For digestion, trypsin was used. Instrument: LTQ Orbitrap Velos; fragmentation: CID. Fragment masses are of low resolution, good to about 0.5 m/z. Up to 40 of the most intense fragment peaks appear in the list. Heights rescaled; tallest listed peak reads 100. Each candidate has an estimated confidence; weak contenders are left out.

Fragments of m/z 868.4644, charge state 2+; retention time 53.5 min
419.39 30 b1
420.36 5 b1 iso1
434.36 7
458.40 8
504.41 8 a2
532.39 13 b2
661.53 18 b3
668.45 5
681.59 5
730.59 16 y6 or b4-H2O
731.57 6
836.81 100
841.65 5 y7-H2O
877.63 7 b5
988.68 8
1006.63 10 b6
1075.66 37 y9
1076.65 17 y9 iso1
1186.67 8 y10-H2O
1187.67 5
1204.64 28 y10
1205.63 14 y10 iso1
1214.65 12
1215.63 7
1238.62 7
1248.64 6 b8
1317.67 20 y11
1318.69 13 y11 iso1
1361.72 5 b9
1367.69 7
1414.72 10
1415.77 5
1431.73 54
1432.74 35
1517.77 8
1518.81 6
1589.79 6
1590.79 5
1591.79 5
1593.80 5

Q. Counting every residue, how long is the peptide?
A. A total of 12 residues.

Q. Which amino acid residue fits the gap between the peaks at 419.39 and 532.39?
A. The difference is 113.00, which corresponds to leucine or isoleucine (L/I), residue mass 113.08.

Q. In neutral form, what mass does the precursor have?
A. Take the m/z, subtract 1.00728, multiply what remains by 2, and you get 1734.914 Da.

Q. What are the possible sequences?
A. [iTRAQ8plex]-NIESEEQNLVTR, probability 90%

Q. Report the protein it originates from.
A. Delta(14)-sterol reductase LBR (Lbr, A6JGK3, Rattus norvegicus), residues 184 to 195.

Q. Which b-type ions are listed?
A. b1, b2, b3, b5, b6, b8 and b9.

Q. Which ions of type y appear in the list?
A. y9, y10 and y11.